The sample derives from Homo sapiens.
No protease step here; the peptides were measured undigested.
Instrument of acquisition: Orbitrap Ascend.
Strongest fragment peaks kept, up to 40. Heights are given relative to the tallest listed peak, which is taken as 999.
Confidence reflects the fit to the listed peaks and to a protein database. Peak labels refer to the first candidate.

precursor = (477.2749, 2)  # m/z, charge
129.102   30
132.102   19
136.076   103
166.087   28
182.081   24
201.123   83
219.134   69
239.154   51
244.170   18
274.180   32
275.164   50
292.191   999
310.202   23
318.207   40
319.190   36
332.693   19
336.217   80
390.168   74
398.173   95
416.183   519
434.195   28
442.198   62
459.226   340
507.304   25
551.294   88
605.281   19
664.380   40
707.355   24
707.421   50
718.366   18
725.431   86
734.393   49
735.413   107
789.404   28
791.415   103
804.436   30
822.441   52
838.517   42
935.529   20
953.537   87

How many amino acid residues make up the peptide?
It has 9 residues.

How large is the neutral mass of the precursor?
The neutral mass is 952.535 Da, from (m/z − 1.00728) × 2.

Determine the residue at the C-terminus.
Leucine or isoleucine (L/I)

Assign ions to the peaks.
735.413 [b7] | 551.294 [b5] | 953.537 [p] | 725.431 [y7] | 201.123 [a2] | 219.134 [y2] | 822.441 [b8] | 707.421 [y7-H2O] | 838.517 [y8] | 664.380 [b6] | 804.436 [b8-H2O] | 132.102 [y1] | 332.693 [b6^2]

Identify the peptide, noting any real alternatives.
DLKGHLASL (0.99)

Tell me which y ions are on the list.
y1, y2, y7 and y8.

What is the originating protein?
E3 ubiquitin-protein ligase MYLIP (MYLIP, Q8WY64), residues 291 to 299.

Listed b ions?
b5, b6, b7 and b8.